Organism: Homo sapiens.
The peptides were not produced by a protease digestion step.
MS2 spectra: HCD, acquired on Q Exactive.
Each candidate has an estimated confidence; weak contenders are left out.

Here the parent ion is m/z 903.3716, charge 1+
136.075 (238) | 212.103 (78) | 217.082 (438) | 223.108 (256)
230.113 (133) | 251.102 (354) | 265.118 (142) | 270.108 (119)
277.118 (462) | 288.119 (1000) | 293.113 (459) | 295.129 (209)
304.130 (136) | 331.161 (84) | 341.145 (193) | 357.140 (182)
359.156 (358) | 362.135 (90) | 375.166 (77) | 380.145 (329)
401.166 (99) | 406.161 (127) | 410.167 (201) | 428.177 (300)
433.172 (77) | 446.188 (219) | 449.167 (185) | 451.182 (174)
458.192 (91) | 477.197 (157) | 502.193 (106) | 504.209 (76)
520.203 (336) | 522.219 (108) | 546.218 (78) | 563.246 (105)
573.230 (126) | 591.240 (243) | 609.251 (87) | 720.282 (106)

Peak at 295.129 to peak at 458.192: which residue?
The residue matching the gap of 163.063 is tyrosine (Y), residue mass 163.063.

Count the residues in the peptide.
It contains 8 residues.

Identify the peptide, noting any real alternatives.
#1 SEAASYEF - 99%

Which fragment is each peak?
imm. Y at 136.075, AAS-18 internal at 212.103, b2 at 217.082, SY-28 internal at 223.108, AAS internal at 230.113, SY internal at 251.102, YE-28 internal at 265.118, y2-18 at 277.118, b3 at 288.119, YE internal at 293.113, y2 at 295.129, a4 at 331.161, b4-18 at 341.145, b4 at 359.156, SYE-18 internal at 362.135, SYE internal at 380.145, b5-18 at 428.177, b5 at 446.188, ASYE internal at 451.182, y3 at 458.192, b6-18 at 591.240, b6 at 609.251, b7-18 at 720.282

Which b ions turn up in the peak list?
b2, b3, b4, b5 and b6.

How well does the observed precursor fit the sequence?
Referenced to the computed m/z of 903.3731, the error is -1.6 ppm.